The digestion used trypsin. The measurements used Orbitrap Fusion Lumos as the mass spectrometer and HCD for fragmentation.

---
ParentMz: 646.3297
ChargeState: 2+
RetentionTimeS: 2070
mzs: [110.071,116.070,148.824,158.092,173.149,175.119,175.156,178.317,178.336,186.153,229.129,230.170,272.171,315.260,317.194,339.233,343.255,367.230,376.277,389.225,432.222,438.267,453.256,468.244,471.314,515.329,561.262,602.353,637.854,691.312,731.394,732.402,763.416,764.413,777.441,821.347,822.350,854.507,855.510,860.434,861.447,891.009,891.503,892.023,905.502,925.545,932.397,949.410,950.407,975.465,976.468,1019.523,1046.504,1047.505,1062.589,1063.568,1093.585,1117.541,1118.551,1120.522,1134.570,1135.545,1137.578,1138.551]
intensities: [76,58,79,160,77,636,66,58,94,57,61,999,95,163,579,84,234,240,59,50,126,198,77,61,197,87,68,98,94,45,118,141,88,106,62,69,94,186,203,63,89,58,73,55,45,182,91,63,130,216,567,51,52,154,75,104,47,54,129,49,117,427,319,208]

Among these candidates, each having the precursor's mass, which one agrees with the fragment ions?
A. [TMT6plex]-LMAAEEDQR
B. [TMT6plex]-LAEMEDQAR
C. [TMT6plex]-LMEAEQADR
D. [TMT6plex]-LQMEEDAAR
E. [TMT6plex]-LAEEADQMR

D - [TMT6plex]-LQMEEDAAR. Ion matches (b and y): 4 for A, 5 for B, 4 for C, 14 for D and 4 for E.

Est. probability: 0.99
Peak annotations: 158.092: y1-NH3, 175.119: y1, 229.129: y2-NH3, 230.170: cleaved tag, 315.260: a1, 317.194: y3, 343.255: b1, 432.222: y4, 471.314: b2, 561.262: y5, 602.353: b3, 731.394: b4, 821.347: y7, 860.434: b5, 949.410: y8, 975.465: b6, 1046.504: b7, 1117.541: b8